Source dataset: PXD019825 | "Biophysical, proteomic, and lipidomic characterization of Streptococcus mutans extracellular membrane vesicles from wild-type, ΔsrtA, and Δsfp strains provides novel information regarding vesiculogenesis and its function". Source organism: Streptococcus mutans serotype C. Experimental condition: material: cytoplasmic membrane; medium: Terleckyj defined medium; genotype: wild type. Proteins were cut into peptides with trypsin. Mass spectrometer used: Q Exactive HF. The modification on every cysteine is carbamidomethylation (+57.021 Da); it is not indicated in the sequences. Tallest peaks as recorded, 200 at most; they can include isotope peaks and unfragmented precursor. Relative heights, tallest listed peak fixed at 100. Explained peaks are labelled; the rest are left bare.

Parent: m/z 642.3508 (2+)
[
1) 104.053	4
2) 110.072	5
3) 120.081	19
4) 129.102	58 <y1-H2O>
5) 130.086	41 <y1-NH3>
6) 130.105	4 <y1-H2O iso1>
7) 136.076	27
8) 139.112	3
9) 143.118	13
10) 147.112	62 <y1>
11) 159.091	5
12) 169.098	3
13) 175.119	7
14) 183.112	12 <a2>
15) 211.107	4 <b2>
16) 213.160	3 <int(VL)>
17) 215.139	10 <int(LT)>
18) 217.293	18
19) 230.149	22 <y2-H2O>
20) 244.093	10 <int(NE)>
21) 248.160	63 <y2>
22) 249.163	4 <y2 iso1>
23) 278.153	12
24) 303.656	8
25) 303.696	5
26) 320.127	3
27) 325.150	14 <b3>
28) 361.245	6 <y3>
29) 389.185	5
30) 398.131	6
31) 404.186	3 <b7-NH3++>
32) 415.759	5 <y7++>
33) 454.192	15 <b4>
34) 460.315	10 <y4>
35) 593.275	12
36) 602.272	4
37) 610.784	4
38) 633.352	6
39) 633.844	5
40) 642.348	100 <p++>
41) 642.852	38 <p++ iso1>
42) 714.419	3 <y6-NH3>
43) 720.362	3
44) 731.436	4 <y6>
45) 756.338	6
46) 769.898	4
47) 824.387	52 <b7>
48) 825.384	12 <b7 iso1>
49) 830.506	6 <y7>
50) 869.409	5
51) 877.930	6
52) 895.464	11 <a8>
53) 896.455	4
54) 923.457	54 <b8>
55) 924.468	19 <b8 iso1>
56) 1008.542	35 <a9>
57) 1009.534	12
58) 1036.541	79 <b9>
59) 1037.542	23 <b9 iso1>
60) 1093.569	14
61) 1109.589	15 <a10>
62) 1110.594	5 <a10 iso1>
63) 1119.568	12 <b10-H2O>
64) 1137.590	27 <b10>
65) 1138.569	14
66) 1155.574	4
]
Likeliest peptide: [Gln->pyro-Glu]-QVNEVRDVLTK (0.99)
Modified residues: cyclisation to pyroglutamate on the N-terminus
Elemental formula: C55H94N16O19
Theoretical neutral mass: 1282.6881 Da
Share of listed intensity explained: 77%
Bond coverage: 8 of 10
Neutral mass: 1282.687 Da